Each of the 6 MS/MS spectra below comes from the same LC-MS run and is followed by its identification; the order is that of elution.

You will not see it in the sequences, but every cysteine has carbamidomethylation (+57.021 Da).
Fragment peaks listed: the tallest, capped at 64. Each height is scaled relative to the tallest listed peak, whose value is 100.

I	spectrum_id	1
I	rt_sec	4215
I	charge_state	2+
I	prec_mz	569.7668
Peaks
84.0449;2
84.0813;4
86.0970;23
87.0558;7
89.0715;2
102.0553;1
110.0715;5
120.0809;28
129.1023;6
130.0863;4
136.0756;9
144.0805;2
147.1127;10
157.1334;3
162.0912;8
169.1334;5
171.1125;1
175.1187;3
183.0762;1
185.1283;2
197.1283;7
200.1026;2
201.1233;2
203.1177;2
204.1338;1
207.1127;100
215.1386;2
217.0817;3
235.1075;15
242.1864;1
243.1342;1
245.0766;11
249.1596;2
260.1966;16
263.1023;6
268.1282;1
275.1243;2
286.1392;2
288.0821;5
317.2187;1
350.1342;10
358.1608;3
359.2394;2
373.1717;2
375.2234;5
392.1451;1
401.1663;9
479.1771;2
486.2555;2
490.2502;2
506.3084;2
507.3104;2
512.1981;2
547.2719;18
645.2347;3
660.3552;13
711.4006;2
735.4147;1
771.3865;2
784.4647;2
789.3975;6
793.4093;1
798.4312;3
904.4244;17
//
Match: SFDELGDDIK (prob. 99%)
Monoisotopic mass: 1137.5190 Da | Precursor mass error: +0.1 ppm | Intensity explained: 79% | Residues whose order the peaks leave open: S1-F2
Marked peaks: immonium E-H2O (84.0449) | immonium K-NH3 (84.0813) | immonium L/I (86.0970) | immonium E (102.0553) | immonium F (120.0809) | y1-H2O (129.1023) | y1-NH3 (130.0863) | y1 (147.1127) | int(LG) (171.1125) | a2 (207.1127) | int(EL-CO) (215.1386) | int(DE-CO) (217.0817) | b2 (235.1075) | y2-H2O (242.1864) | int(EL) (243.1342) | int(DE) (245.0766) | y2 (260.1966) | int(FD) (263.1023) | int(LGD) (286.1392) | int(GDD) (288.0821) | b3 (350.1342) | int(DEL) (358.1608) | y3 (375.2234) | int(FDE) (392.1451) | int(LGDD) (401.1663) | b4 (479.1771) | y4 (490.2502) | y5 (547.2719) | y6 (660.3552) | y7-H2O (771.3865) | y7 (789.3975) | y8 (904.4244)

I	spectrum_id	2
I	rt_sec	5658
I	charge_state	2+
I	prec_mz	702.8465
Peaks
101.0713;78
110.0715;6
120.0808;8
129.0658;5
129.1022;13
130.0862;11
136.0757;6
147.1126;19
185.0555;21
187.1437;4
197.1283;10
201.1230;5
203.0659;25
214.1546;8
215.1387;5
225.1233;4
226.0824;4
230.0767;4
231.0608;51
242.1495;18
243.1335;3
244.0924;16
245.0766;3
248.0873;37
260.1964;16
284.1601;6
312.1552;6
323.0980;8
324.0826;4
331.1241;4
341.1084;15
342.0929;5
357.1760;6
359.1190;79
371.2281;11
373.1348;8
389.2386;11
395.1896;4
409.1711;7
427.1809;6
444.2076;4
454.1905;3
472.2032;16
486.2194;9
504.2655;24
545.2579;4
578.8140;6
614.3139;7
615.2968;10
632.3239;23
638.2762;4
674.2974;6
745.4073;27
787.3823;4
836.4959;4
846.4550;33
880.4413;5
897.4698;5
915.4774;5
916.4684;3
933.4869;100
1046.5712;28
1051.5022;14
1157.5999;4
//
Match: DDQLSTLQDELK (prob. 99%)
Monoisotopic mass: 1403.6780 Da | Precursor mass error: +0.3 ppm | Intensity explained: 81% | Residues whose order the peaks leave open: none
Marked peaks: immonium Q (101.0713) | y1-H2O (129.1022) | y1-NH3 (130.0862) | y1 (147.1126) | int(TL-CO) (187.1437) | int(TL-H2O) (197.1283) | int(LS) (201.1230) | a2 (203.0659) | int(QL-CO) (214.1546) | int(TL) (215.1387) | int(EL-H2O) (225.1233) | b2 (231.0608) | int(QL) (242.1495) | int(EL) (243.1335) | int(DQ) (244.0924) | int(DE) (245.0766) | y2 (260.1964) | a3 (331.1241) | b3-H2O (341.1084) | b3-NH3 (342.0929) | int(DQL) (357.1760) | b3 (359.1190) | y3-H2O (371.2281) | int(QDE) (373.1348) | y3 (389.2386) | a4 (444.2076) | b4-H2O (454.1905) | b4 (472.2032) | int(LQDE) (486.2194) | y4 (504.2655) | y10-H2O(2+) (578.8140) | y5-H2O (614.3139) | y5-NH3 (615.2968) | y5 (632.3239) | y6 (745.4073) | y7 (846.4550) | y8-H2O (915.4774) | y8-NH3 (916.4684) | y8 (933.4869) | y9 (1046.5712) | y10-NH3 (1157.5999)

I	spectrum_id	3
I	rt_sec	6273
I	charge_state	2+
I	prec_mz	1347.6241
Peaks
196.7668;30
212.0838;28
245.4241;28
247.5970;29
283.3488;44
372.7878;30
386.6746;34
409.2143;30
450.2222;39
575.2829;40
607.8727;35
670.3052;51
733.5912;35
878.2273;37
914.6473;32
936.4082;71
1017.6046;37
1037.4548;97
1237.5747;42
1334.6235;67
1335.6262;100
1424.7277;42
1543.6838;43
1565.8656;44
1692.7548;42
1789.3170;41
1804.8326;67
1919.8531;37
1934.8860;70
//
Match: GFAEGLWEIENNPTVTHEGYESSK (prob. 90%)
Monoisotopic mass: 2693.2245 Da | Precursor mass error: +3.4 ppm | Intensity explained: 43% | Taxon: Dicentrarchus labrax | Residues whose order the peaks leave open: G1-L6, W7-E8, I9-N12, T14-V15, H17-E18, G19-Y20, E21-K24
Marked peaks: y4 (450.2222) | b6 (575.2829) | y6 (670.3052) | y8 (936.4082) | y9 (1037.4548) | y11 (1237.5747) | y12 (1334.6235) | y12 iso1 (1335.6262) | y16 (1804.8326)

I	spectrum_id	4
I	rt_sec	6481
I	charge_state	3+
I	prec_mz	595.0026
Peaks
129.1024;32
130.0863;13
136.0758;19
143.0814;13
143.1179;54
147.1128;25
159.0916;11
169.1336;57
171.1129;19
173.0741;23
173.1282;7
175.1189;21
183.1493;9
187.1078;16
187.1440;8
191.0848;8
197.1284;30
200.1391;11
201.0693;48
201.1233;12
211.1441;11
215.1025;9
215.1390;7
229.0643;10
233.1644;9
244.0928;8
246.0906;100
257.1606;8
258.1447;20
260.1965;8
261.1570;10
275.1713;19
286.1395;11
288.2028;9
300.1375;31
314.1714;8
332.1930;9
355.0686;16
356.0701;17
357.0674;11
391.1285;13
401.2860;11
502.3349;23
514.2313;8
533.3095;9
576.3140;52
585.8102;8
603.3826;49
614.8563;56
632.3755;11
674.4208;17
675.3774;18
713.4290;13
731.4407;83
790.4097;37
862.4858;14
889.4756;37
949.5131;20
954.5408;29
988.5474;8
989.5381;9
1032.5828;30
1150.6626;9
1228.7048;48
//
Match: MNLPVPVYLRPLDQK (prob. 90%)
Monoisotopic mass: 1781.9862 Da | Precursor mass error: -0.1 ppm | Intensity explained: 28% | Taxon: Dicentrarchus labrax | Residues whose order the peaks leave open: M1-N2, L3-V5, P6-V7, Y8-D13
Marked peaks: y1-H2O (129.1024) | y1-NH3 (130.0863) | immonium Y (136.0758) | y1 (147.1128) | b2-NH3 (229.0643) | b2 (246.0906) | y2-H2O (257.1606) | y2-NH3 (258.1447) | y2 (275.1713) | y10(2+) (614.8563) | y8 (1032.5828) | y10 (1228.7048)

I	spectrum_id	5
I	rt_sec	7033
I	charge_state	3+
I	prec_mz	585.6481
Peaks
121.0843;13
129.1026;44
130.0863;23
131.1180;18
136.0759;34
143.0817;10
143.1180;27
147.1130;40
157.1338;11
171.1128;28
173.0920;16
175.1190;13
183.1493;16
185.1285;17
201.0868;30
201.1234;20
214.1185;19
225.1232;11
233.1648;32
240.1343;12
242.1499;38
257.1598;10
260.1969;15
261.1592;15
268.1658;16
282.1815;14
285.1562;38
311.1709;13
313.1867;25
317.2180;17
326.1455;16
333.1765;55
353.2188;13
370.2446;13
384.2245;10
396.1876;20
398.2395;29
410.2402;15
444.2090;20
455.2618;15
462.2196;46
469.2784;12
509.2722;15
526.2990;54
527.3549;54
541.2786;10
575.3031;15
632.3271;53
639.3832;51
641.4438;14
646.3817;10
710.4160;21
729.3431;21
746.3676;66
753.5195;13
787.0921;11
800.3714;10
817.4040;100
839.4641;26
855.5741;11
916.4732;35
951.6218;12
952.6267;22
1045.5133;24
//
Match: LQAAAALAEVANGIEGEK (prob. 99%)
Monoisotopic mass: 1753.9210 Da | Precursor mass error: +0.8 ppm | Intensity explained: 66% | Taxon: Dicentrarchus labrax | Residues whose order the peaks leave open: L1-Q2, G16-E17
Marked peaks: y1-H2O (129.1026) | y1-NH3 (130.0863) | int(AA) (143.0817) | int(VA-CO) (143.1180) | y1 (147.1130) | int(AL-CO) (157.1338) | int(VA) (171.1128) | int(AE-CO) (173.0920) | int(AL) (185.1285) | int(AE) (201.0868) | int(AAA) (214.1185) | b2-NH3 (225.1232) | b2 (242.1499) | int(VAN) (285.1562) | b3 (313.1867) | y3 (333.1765) | b4 (384.2245) | y4-H2O (444.2090) | b5 (455.2618) | y4 (462.2196) | b6-NH3 (509.2722) | b6 (526.2990) | y5 (575.3031) | y6 (632.3271) | b7 (639.3832) | b8 (710.4160) | y7-NH3 (729.3431) | y7 (746.3676) | y8-NH3 (800.3714) | y8 (817.4040) | b9 (839.4641) | y9 (916.4732) | y10 (1045.5133)
Probably mixed in: LFTSHLTPTLLPLGLK, charge 3, m/z 584.35; its peaks: y2 (260.1969) | b2 (261.1592) | y3 (317.2180) | y5 (527.3549) | y7 (753.5195) | y9 (951.6218)

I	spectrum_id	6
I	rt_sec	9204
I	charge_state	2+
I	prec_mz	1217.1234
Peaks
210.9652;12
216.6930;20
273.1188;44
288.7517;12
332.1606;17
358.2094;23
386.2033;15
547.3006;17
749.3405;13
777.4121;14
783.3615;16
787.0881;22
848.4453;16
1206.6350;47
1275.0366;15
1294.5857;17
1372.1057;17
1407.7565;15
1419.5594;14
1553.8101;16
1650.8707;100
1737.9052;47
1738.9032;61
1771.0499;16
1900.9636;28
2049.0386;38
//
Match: TGNIFYSPFSISSALAMVMLGAR (prob. 90%)
Monoisotopic mass: 2432.2232 Da | Precursor mass error: +3.7 ppm | Intensity explained: 69% | Residues whose order the peaks leave open: T1-N3, F9-I11, S12-L15, M17-V18, M19-R23
Marked peaks: b3 (273.1188) | int(SPF) (332.1606) | a4 (358.2094) | b4 (386.2033) | y5 (547.3006) | y7 (777.4121) | b7 (783.3615) | y8 (848.4453) | y12 (1206.6350) | y15 (1553.8101) | y16 (1650.8707) | y17 (1737.9052) | y17 iso1 (1738.9032) | y18 (1900.9636)

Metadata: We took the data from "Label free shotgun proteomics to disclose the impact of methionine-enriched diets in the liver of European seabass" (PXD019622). The origin of the sample is Dicentrarchus labrax. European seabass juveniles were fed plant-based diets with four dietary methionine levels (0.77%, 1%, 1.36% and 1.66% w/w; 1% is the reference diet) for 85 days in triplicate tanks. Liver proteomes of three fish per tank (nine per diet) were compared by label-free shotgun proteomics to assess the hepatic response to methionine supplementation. Sample conditions: material: liver; time: 85 days of feeding. Protein digestion was performed with trypsin. Note that the instrument was Q Exactive.